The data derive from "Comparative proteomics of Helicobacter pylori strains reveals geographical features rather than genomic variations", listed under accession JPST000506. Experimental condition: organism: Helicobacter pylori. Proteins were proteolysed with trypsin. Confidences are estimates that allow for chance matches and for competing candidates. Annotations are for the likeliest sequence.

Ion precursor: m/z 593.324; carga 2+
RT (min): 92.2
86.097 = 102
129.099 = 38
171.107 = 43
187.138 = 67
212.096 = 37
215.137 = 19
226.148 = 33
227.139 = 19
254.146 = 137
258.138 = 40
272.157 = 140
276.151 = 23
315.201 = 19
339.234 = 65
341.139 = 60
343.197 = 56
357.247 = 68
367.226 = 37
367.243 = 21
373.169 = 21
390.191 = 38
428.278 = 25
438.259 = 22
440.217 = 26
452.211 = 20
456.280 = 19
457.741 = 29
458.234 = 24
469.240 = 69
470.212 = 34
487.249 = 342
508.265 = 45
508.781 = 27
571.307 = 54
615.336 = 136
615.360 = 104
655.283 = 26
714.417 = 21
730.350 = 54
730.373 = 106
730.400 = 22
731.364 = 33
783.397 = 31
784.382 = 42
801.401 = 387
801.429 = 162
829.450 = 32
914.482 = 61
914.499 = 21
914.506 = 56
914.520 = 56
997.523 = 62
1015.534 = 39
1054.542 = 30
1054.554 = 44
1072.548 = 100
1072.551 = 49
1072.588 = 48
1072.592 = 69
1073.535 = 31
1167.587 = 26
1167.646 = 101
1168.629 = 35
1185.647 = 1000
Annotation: {"86.097": "Imm-L/I", "129.099": "y1-H2O+", "254.146": "b3-H2O+", "258.138": "y2-H2O+", "272.157": "b3+", "276.151": "y2+", "343.197": "internal GTLA", "367.226": "b4-H2O+", "373.169": "y3-NH3+", "390.191": "y3+", "438.259": "b5-H2O+", "456.280": "b5+", "457.741": "y8++", "469.240": "y4-H2O+", "470.212": "y4-NH3+", "487.249": "y4+", "508.265": "y9++", "571.307": "b6+", "615.336": "y5+", "730.373": "y6+", "783.397": "y7-H2O+", "784.382": "y7-NH3+", "801.401": "y7+", "914.499": "y8+", "997.523": "y9-H2O+", "1015.534": "y9+", "1054.554": "y10-H2O+", "1072.551": "y10+"}
Matches:
- IGTLADKPNEK: 99%
Formula: C51H88N14O18; Calculated mass: 1184.6401 Da; Intensity explained: 45%; Backbone bonds with an ion: 9 of 10; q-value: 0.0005